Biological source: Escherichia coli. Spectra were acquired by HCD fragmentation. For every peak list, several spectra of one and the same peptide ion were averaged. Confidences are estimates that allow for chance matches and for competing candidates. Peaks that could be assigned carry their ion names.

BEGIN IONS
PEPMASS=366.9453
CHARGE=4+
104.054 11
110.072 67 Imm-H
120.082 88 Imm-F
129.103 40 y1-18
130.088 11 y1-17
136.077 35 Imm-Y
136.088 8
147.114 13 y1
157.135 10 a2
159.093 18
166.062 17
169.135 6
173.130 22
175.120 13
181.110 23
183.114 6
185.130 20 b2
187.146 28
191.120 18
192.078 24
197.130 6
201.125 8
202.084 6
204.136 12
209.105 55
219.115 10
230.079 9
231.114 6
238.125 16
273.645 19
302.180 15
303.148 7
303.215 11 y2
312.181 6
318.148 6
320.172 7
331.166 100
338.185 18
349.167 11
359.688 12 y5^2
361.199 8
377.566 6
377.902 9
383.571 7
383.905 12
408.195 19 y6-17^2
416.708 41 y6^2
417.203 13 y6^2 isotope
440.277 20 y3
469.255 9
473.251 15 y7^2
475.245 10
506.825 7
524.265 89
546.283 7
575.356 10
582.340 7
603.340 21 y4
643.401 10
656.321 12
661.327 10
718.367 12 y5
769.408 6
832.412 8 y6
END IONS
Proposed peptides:
1. IAFTSLNDYHRK [99%]
PTMs: none; Intensity explained: 38%; Backbone bonds with an ion: 8 of 11